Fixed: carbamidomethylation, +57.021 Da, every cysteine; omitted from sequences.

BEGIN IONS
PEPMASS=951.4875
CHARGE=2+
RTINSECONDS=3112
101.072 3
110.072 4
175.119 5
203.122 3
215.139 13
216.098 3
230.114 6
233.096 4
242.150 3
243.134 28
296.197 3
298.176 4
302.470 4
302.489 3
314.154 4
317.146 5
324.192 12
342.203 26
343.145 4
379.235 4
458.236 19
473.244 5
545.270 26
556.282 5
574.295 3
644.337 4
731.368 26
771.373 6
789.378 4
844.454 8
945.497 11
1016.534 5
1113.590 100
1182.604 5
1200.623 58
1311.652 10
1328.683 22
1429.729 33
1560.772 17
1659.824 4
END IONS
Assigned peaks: 1429.729 y12 | 1560.772 y13 +M | 342.203 b3 +ILD | 473.244 b4 +M | 1182.604 b10 | 771.373 b13++ +ETE | 324.192 b3-H2O | 110.072 imm(H)
Proposed sequence: ILDMESRHISETETLK, 90%
Calculated monoisotopic mass: 1900.9564 Da
Mass error: +2.1 ppm
Bond coverage: 4 of 15
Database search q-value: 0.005
Protein: A-kinase anchor protein 9 (AKAP9, Q99996)
Protein's organism: Homo sapiens

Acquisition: Taxon: Homo sapiens. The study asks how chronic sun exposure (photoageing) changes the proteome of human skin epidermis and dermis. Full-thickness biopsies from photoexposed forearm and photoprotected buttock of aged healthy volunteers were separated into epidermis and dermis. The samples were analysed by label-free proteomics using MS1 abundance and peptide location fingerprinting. Protease for the digest: trypsin. Instrument used: Q Exactive.